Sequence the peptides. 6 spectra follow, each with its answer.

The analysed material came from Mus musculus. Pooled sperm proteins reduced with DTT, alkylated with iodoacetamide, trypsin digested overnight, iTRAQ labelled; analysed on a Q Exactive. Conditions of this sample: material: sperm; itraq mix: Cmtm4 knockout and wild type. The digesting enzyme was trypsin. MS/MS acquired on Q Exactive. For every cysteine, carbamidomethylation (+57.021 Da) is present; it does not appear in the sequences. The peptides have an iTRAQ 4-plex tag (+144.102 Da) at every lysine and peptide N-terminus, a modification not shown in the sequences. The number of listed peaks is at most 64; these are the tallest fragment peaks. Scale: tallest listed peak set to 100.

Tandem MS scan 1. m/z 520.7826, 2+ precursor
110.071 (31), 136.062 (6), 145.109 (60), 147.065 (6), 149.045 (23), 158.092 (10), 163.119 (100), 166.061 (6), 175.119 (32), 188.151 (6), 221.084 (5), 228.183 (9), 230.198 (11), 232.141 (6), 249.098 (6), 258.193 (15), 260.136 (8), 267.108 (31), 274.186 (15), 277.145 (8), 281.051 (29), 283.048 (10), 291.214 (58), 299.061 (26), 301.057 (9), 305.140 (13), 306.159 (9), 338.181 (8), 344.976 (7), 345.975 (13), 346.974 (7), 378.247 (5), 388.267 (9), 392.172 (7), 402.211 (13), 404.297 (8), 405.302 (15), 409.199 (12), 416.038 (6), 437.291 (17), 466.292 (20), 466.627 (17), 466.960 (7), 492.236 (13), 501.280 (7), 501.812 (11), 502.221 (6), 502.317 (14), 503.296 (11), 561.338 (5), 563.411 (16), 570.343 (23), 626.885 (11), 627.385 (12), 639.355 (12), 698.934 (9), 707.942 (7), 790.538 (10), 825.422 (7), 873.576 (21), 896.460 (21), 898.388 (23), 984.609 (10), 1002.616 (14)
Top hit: AADVHEVR, 90%
Interpreted peaks:
110.071 31 immonium H
136.062 6 n/a
145.109 60 intact tag
147.065 6 n/a
149.045 23 n/a
158.092 10 y1-NH3
163.119 100 n/a
166.061 6 n/a
175.119 32 y1
188.151 6 a1
221.084 5 n/a
228.183 9 n/a
230.198 11 n/a
232.141 6 n/a
249.098 6 n/a
258.193 15 n/a
260.136 8 n/a
267.108 31 n/a
274.186 15 y2
277.145 8 n/a
281.051 29 n/a
283.048 10 n/a
291.214 58 n/a
299.061 26 n/a
301.057 9 n/a
305.140 13 n/a
306.159 9 n/a
338.181 8 n/a
344.976 7 n/a
345.975 13 n/a
346.974 7 n/a
378.247 5 n/a
388.267 9 n/a
392.172 7 n/a
402.211 13 b3
404.297 8 n/a
405.302 15 n/a
409.199 12 n/a
416.038 6 n/a
437.291 17 n/a
466.292 20 n/a
466.627 17 n/a
466.960 7 n/a
492.236 13 n/a
501.280 7 b4
501.812 11 n/a
502.221 6 n/a
502.317 14 n/a
503.296 11 n/a
561.338 5 n/a
563.411 16 n/a
570.343 23 n/a
626.885 11 n/a
627.385 12 n/a
639.355 12 y5
698.934 9 n/a
707.942 7 n/a
790.538 10 n/a
825.422 7 y7
873.576 21 n/a
896.460 21 n/a
898.388 23 n/a
984.609 10 n/a
1002.616 14 n/a

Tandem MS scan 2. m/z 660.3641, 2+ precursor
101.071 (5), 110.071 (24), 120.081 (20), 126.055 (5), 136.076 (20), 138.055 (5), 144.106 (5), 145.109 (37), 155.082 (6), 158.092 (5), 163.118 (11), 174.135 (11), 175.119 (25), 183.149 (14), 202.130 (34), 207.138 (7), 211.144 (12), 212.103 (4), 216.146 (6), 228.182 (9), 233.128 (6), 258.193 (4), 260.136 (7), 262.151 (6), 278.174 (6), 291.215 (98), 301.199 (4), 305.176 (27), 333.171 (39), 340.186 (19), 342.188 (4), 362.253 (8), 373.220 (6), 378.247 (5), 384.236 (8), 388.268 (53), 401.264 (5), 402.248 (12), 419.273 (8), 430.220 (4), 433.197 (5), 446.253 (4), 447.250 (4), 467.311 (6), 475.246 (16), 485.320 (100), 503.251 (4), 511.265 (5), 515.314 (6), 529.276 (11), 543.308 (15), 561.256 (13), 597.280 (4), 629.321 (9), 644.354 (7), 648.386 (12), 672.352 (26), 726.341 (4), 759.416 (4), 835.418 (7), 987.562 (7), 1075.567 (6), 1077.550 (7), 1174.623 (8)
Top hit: GMPLEYPPK, 99%
Interpreted peaks:
101.071 5 n/a
110.071 24 n/a
120.081 20 n/a
126.055 5 n/a
136.076 20 immonium Y
138.055 5 n/a
144.106 5 n/a
145.109 37 intact tag
155.082 6 n/a
158.092 5 n/a
163.118 11 n/a
174.135 11 a1
175.119 25 n/a
183.149 14 int(PL-CO)
202.130 34 b1
207.138 7 n/a
211.144 12 int(PL)
212.103 4 n/a
216.146 6 n/a
228.182 9 n/a
233.128 6 n/a
258.193 4 n/a
260.136 7 n/a
262.151 6 n/a
278.174 6 n/a
291.215 98 y1
301.199 4 n/a
305.176 27 a2
333.171 39 b2
340.186 19 int(PLE)
342.188 4 n/a
362.253 8 n/a
373.220 6 n/a
378.247 5 n/a
384.236 8 n/a
388.268 53 y2
401.264 5 n/a
402.248 12 n/a
419.273 8 n/a
430.220 4 b3
433.197 5 n/a
446.253 4 n/a
447.250 4 n/a
467.311 6 y3-H2O
475.246 16 n/a
485.320 100 y3
503.251 4 int(PLEY)
511.265 5 n/a
515.314 6 a4
529.276 11 n/a
543.308 15 b4
561.256 13 n/a
597.280 4 n/a
629.321 9 n/a
644.354 7 a5
648.386 12 y4
672.352 26 b5
726.341 4 n/a
759.416 4 y5-H2O
835.418 7 b6
987.562 7 y7
1075.567 6 n/a
1077.550 7 n/a
1174.623 8 n/a

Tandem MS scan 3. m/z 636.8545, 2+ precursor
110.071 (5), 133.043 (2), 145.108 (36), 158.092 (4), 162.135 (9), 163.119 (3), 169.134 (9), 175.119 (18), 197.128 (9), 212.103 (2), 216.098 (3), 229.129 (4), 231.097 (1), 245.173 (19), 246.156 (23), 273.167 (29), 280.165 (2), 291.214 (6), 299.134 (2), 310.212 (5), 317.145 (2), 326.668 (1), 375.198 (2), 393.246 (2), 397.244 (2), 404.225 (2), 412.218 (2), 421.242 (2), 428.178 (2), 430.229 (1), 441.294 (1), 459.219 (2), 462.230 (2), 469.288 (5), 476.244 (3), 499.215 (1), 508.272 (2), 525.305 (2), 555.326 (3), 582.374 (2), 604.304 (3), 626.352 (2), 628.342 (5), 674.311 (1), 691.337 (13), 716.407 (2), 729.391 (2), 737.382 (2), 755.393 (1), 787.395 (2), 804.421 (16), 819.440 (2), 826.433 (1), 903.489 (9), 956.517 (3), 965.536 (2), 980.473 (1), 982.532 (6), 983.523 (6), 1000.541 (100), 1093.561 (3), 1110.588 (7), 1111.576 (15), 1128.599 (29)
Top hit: QPVLSQTEAR, 99%
Interpreted peaks:
110.071 5 n/a
133.043 2 n/a
145.108 36 intact tag
158.092 4 y1-NH3
162.135 9 n/a
163.119 3 n/a
169.134 9 int(PV-CO)
175.119 18 y1
197.128 9 int(PV)
212.103 2 n/a
216.098 3 int(SQ)
229.129 4 y2-NH3
231.097 1 int(TE)
245.173 19 a1
246.156 23 y2
273.167 29 b1
280.165 2 n/a
291.214 6 n/a
299.134 2 int(SQT-H2O)
310.212 5 int(PVL)
317.145 2 int(SQT)
326.668 1 n/a
375.198 2 y3
393.246 2 n/a
397.244 2 int(PVLS)
404.225 2 n/a
412.218 2 n/a
421.242 2 n/a
428.178 2 n/a
430.229 1 int(LSQT)
441.294 1 a3
459.219 2 y4-NH3
462.230 2 n/a
469.288 5 b3
476.244 3 y4
499.215 1 n/a
508.272 2 n/a
525.305 2 int(PVLSQ)
555.326 3 n/a
582.374 2 b4
604.304 3 y5
626.352 2 int(PVLSQT)
628.342 5 precursor-NH3(2+)
674.311 1 y6-NH3
691.337 13 y6
716.407 2 n/a
729.391 2 n/a
737.382 2 n/a
755.393 1 n/a
787.395 2 y7-NH3
804.421 16 y7
819.440 2 n/a
826.433 1 n/a
903.489 9 y8
956.517 3 n/a
965.536 2 n/a
980.473 1 n/a
982.532 6 y9-H2O
983.523 6 y9-NH3
1000.541 100 y9
1093.561 3 n/a
1110.588 7 n/a
1111.576 15 n/a
1128.599 29 n/a

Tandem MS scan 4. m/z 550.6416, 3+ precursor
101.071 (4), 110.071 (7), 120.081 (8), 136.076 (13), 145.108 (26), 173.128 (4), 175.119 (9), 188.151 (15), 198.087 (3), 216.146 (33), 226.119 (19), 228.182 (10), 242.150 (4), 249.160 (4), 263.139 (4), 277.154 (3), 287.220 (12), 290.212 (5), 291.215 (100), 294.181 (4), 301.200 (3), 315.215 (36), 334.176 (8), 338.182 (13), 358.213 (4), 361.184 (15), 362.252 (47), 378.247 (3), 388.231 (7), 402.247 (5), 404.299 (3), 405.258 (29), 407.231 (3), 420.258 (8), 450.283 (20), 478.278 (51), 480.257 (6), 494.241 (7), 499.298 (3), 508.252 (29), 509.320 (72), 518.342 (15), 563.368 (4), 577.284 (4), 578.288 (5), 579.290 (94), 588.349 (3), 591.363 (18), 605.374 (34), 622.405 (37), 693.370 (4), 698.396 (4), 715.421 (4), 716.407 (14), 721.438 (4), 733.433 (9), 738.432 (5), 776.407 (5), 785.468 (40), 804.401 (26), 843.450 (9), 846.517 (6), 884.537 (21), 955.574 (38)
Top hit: TDFAPQLQSLNK, 99%
Interpreted peaks:
101.071 4 immonium Q
110.071 7 n/a
120.081 8 immonium F
136.076 13 n/a
145.108 26 intact tag
173.128 4 n/a
175.119 9 n/a
188.151 15 n/a
198.087 3 n/a
216.146 33 n/a
226.119 19 n/a
228.182 10 n/a
242.150 4 n/a
249.160 4 n/a
263.139 4 n/a
277.154 3 n/a
287.220 12 n/a
290.212 5 n/a
291.215 100 y1
294.181 4 n/a
301.200 3 n/a
315.215 36 n/a
334.176 8 n/a
338.182 13 n/a
358.213 4 y5-H2O(2+)
361.184 15 b2
362.252 47 n/a
378.247 3 n/a
388.231 7 y2-NH3
402.247 5 n/a
404.299 3 n/a
405.258 29 y2
407.231 3 n/a
420.258 8 n/a
450.283 20 n/a
478.278 51 n/a
480.257 6 a3
494.241 7 n/a
499.298 3 n/a
508.252 29 b3
509.320 72 n/a
518.342 15 y3
563.368 4 n/a
577.284 4 n/a
578.288 5 n/a
579.290 94 b4
588.349 3 y4-NH3
591.363 18 n/a
605.374 34 y4
622.405 37 n/a
693.370 4 n/a
698.396 4 n/a
715.421 4 y5-H2O
716.407 14 y5-NH3
721.438 4 n/a
733.433 9 y5
738.432 5 n/a
776.407 5 a6
785.468 40 n/a
804.401 26 b6
843.450 9 n/a
846.517 6 y6
884.537 21 n/a
955.574 38 n/a

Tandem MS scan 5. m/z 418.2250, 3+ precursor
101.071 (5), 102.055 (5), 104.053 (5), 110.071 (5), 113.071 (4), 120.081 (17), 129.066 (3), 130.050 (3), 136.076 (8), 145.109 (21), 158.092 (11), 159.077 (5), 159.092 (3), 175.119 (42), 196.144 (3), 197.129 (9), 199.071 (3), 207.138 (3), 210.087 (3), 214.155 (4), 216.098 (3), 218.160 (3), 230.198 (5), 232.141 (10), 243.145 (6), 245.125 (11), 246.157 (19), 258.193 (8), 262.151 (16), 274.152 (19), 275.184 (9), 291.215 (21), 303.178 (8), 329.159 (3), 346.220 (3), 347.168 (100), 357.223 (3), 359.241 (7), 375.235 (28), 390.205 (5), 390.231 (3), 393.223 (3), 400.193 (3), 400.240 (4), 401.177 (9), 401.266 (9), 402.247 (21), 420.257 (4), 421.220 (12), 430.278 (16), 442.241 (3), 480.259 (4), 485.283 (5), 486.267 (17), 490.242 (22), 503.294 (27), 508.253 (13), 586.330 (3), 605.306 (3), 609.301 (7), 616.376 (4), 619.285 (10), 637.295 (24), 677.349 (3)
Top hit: EFSEIQLSR, 99%
Interpreted peaks:
101.071 5 immonium Q
102.055 5 immonium E
104.053 5 n/a
110.071 5 n/a
113.071 4 n/a
120.081 17 immonium F
129.066 3 n/a
130.050 3 n/a
136.076 8 n/a
145.109 21 intact tag
158.092 11 y1-NH3
159.077 5 n/a
159.092 3 n/a
175.119 42 y1
196.144 3 n/a
197.129 9 n/a
199.071 3 n/a
207.138 3 n/a
210.087 3 n/a
214.155 4 n/a
216.098 3 n/a
218.160 3 n/a
230.198 5 n/a
232.141 10 n/a
243.145 6 y4-H2O(2+)
245.125 11 y2-NH3
246.157 19 a1
258.193 8 n/a
262.151 16 y2
274.152 19 b1
275.184 9 n/a
291.215 21 n/a
303.178 8 n/a
329.159 3 n/a
346.220 3 n/a
347.168 100 n/a
357.223 3 y3-H2O
359.241 7 n/a
375.235 28 y3
390.205 5 n/a
390.231 3 n/a
393.223 3 a2
400.193 3 n/a
400.240 4 n/a
401.177 9 n/a
401.266 9 n/a
402.247 21 n/a
420.257 4 n/a
421.220 12 b2
430.278 16 n/a
442.241 3 n/a
480.259 4 a3
485.283 5 y4-H2O
486.267 17 y4-NH3
490.242 22 b3-H2O
503.294 27 y4
508.253 13 b3
586.330 3 n/a
605.306 3 n/a
609.301 7 a4
616.376 4 y5
619.285 10 b4-H2O
637.295 24 b4
677.349 3 n/a

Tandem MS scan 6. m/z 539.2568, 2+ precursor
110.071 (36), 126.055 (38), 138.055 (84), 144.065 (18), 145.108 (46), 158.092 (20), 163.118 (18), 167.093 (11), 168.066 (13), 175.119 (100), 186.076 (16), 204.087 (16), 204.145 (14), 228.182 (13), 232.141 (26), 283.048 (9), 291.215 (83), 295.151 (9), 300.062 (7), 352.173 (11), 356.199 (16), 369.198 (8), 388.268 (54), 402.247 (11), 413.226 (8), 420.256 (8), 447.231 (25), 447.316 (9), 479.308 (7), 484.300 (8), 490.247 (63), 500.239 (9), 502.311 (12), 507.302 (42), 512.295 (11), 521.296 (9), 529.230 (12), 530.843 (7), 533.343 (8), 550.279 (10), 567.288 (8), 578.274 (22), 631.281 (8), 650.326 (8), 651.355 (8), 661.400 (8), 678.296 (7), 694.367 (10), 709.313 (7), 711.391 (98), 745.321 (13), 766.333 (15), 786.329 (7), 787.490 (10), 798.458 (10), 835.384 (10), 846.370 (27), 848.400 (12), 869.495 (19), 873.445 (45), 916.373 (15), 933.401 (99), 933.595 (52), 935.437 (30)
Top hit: STNMMGHR, 99%
Interpreted peaks:
110.071 36 immonium H
126.055 38 n/a
138.055 84 n/a
144.065 18 n/a
145.108 46 intact tag
158.092 20 y1-NH3
163.118 18 n/a
167.093 11 n/a
168.066 13 n/a
175.119 100 y1
186.076 16 n/a
204.087 16 n/a
204.145 14 a1
228.182 13 n/a
232.141 26 b1
283.048 9 n/a
291.215 83 n/a
295.151 9 y2-NH3
300.062 7 n/a
352.173 11 y3-NH3
356.199 16 n/a
369.198 8 y3
388.268 54 n/a
402.247 11 n/a
413.226 8 n/a
420.256 8 n/a
447.231 25 b3
447.316 9 n/a
479.308 7 n/a
484.300 8 n/a
490.247 63 n/a
500.239 9 y4
502.311 12 n/a
507.302 42 n/a
512.295 11 n/a
521.296 9 n/a
529.230 12 n/a
530.843 7 n/a
533.343 8 n/a
550.279 10 a4
567.288 8 n/a
578.274 22 b4
631.281 8 y5
650.326 8 n/a
651.355 8 n/a
661.400 8 n/a
678.296 7 n/a
694.367 10 n/a
709.313 7 b5
711.391 98 n/a
745.321 13 y6
766.333 15 b6
786.329 7 n/a
787.490 10 n/a
798.458 10 n/a
835.384 10 n/a
846.370 27 y7
848.400 12 n/a
869.495 19 n/a
873.445 45 n/a
916.373 15 n/a
933.401 99 n/a
933.595 52 n/a
935.437 30 n/a